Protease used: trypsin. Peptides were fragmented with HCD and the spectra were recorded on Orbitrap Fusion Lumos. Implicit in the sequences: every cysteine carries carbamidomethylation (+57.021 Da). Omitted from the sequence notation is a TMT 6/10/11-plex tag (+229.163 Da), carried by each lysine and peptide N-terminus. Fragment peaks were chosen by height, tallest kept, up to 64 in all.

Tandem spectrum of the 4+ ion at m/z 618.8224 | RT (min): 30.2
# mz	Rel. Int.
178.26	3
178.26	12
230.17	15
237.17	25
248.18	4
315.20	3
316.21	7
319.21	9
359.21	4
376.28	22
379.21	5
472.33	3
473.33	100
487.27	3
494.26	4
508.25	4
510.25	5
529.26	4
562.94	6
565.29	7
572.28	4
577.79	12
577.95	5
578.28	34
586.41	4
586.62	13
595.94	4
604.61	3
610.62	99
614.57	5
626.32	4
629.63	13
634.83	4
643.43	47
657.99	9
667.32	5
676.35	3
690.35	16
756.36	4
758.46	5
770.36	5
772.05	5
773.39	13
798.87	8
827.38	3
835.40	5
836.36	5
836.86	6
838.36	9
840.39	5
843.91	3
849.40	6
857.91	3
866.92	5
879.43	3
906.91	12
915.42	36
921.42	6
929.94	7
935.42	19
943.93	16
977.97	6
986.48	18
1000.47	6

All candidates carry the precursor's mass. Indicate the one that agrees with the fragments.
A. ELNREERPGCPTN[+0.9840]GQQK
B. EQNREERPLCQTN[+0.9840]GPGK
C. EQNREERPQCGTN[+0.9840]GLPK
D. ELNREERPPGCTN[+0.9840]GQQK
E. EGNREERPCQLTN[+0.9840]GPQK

C. Matched fragment ions of the b and y series: 2 for A, 6 for B, 19 for C, 2 for D and 2 for E.

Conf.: 0.99
Peaks accounted for: whole tag (230.17), y2²⁺ (237.17), b1 (359.21), y1 (376.28), b4²⁺ (379.21), y2 (473.33), b2 (487.27), b6²⁺ (508.25), b12³⁺ (572.28), b7-NH3²⁺ (577.79), y3 (586.41), b13³⁺ (610.62), precursor-NH3⁴⁺ (614.57), b8-NH3²⁺ (626.32), b14³⁺ (629.63), b8²⁺ (634.83), y4 (643.43), b15³⁺ (667.32), b9-NH3²⁺ (690.35), y5 (758.46), b10-NH3²⁺ (770.36), b11-NH3²⁺ (798.87), b12-NH3²⁺ (849.40), b12²⁺ (857.91), b13-NH3²⁺ (906.91), b13²⁺ (915.42), b14-NH3²⁺ (935.42), b14²⁺ (943.93), b15²⁺ (1000.47)